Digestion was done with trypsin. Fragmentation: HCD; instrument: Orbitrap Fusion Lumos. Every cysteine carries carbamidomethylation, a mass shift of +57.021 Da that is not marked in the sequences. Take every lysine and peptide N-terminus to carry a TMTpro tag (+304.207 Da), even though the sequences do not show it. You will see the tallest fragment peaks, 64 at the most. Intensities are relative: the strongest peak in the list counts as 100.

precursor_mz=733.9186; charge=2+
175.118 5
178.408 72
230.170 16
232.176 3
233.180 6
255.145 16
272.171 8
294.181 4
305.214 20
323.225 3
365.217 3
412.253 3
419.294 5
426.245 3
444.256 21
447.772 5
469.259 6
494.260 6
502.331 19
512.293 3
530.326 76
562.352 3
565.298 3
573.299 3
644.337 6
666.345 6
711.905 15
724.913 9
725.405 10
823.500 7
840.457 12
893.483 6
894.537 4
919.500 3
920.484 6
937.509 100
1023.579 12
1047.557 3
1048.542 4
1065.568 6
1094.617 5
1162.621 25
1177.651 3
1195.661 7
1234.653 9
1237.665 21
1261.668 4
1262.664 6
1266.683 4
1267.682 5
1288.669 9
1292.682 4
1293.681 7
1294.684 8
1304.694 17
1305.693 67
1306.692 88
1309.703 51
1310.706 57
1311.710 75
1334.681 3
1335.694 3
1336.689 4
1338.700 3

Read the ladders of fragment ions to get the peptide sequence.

Since the precursor at m/z 733.9186 has charge 2+, its neutral mass is 1465.823 Da.

y series (read from the C-terminus; start 19.018, water plus a proton):
y1 175.118: +156.100 = R
y2 272.171: +97.053 = P
y4 444.256: +172.085 = a gap that fits A + T (order open)
y5 573.299: +129.043 = E
y6 644.337: +71.038 = A
y8 840.457: +196.120 = a gap that fits P + V (order open)
y9 937.509: +97.052 = P
y10 1065.568: +128.059 = Q
Last y ion to MH+: 401.26 = P with the terminal +304.21

The b ladder begins at 1.007 (a proton) and is read from the N-terminus:
b2 530.326: +529.319 = a gap that fits P + Q, after taking off the terminal +304.21 (order open)
b? 823.500: +293.174 = a gap that fits H + R (order open)
b? 894.537: +71.037 = A
b? 1023.579: +129.042 = E
b? 1094.617: +71.038 = A
b? 1195.661: +101.044 = T
From the final b ion to the whole peptide (MH+ minus water): 253.16 = a gap that fits P + R (order open)

From these steps alone: PQP<gap 196.120>AEATPR.

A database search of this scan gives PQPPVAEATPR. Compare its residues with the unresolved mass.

PV accounts for the 196.120 gap (calc. 196.121).
Peptide mass: 1465.821 Da (calculated).

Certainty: 99%
Interpreted peaks: y1 +R 175.12; y2 +P 272.17; y4 +AT 444.26; y5 +E 573.30; y6 +A 644.34; y8 +PV 840.46; y9 +P 937.51; y9 2+ 469.26; y10 +Q 1065.57; b2 +PQ 530.33; b5 +PPV 823.50; b6 +A 894.54; b7 +E 1023.58; b8 +A 1094.62; b9 +T 1195.66; y2-NH3 255.15; y4-H2O 426.25; y9-H2O 919.50; y9-NH3 920.48; y10-H2O 1047.56; y10-NH3 1048.54; b9-H2O 1177.65; a2 502.33; prec-H2O 2+ 724.91; prec-NH3 2+ 725.41; internal-PPV 294.18; internal-PPVA 365.22; internal-PPVAE 494.26; internal-PPVAEA 565.30; cleaved tag 305.21